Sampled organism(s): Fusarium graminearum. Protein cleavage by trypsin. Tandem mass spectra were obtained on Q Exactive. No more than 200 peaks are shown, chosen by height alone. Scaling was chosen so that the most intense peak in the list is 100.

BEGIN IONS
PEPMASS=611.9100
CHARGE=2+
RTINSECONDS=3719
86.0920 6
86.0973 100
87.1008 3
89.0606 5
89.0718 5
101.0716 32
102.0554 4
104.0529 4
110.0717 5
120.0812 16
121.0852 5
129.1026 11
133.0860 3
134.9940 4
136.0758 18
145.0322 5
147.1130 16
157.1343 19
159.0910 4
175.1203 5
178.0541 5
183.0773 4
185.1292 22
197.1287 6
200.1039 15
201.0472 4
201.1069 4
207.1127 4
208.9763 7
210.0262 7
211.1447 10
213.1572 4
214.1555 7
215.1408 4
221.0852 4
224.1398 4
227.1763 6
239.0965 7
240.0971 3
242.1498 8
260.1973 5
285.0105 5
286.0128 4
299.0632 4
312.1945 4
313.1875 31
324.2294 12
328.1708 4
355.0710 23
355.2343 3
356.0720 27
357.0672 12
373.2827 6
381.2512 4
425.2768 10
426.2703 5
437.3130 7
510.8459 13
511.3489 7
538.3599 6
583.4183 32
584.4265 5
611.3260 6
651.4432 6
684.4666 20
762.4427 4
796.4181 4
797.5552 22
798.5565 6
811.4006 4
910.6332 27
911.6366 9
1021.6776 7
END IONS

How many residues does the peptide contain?
11 residues long.

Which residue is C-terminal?
Lysine (K)

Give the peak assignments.
86.10 -> Imm-L/I; 87.10 -> Imm-L/I M+1; 101.07 -> Imm-Q; 129.10 -> y1-H2O; 147.11 -> y1; 157.13 -> a2; 185.13 -> b2; 197.13 -> internal LT-H2O; 200.10 -> internal AQ; 201.11 -> internal AQ M+1; 211.14 -> internal PL; 214.16 -> internal QL-CO; 215.14 -> internal LT; 227.18 -> internal LL; 242.15 -> internal QL; 260.20 -> y2; 312.19 -> internal LTP; 313.19 -> b3; 324.23 -> internal PLL; 355.23 -> internal QLL; 373.28 -> y3; 425.28 -> internal LLTP; 426.27 -> b4; 437.31 -> internal PLLL; 510.85 -> y9-H2O^2; 511.35 -> y9-H2O^2 M+1; 583.42 -> y5; 584.43 -> y5 M+1; 684.47 -> y6; 797.56 -> y7; 798.56 -> y7 M+1; 910.63 -> y8; 911.64 -> y8 M+1

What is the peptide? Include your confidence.
IAQLLTPLLLK, probability 99%

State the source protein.
NAD(P)-binding domain-containing protein (FUG_LOCUS257620, A0A2H3FI94, Gibberella zeae), residues 15 to 25.

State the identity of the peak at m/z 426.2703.
The peak at m/z 426.2703 is the ion b4, which here means the first 4 residues (IAQL), charge 1+.

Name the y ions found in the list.
y1, y2, y3, y5, y6, y7 and y8.

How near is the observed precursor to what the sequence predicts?
The theoretical m/z is 611.9103, which gives an error of -0.5 ppm.